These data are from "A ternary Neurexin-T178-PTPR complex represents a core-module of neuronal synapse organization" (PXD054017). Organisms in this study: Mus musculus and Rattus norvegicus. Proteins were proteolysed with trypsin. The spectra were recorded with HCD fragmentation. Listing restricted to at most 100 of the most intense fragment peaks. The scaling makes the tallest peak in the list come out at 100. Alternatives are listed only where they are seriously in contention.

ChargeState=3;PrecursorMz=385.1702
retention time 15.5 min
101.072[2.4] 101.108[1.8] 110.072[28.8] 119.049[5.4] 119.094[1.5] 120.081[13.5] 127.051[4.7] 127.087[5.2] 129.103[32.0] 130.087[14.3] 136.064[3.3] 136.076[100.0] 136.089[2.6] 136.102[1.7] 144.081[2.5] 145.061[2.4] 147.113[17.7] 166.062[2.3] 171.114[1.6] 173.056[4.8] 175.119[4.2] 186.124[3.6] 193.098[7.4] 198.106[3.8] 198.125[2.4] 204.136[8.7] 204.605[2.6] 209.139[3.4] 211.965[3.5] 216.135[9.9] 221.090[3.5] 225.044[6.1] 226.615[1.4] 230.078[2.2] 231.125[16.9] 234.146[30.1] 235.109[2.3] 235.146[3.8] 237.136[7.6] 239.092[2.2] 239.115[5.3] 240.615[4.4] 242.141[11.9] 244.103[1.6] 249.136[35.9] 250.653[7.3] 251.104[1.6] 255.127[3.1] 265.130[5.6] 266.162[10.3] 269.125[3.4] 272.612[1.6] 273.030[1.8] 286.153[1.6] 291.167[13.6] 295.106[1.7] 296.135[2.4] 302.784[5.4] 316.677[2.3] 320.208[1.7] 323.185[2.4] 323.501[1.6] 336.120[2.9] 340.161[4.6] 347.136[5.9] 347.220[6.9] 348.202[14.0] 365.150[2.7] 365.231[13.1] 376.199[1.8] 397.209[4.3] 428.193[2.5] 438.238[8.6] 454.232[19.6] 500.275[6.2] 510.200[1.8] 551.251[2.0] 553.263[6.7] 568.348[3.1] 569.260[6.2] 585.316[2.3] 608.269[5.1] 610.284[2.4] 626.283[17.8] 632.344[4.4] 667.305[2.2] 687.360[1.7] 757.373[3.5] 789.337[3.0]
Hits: {"THTM(+15.99)GGDFSGK": "confident"}
Mods: oxidation on M4; Chemical formula: C47H72N14O18S; Precursor error: +1.6 ppm; Explained intensity: 25%; Backbone bonds with an ion: 9 of 10; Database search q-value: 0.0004
Identified fragments:
129.10 y1-H2O
110.07 imm(H)
147.11 y1
130.09 y1-NH3
291.17 y3
120.08 imm(F)
204.14 y2
438.24 y4
553.26 y5
239.12 b2
340.16 b3
186.12 y2-H2O
610.28 y6
667.31 y7
101.11 imm(K)
272.61 b5^2+
244.10 b4^2+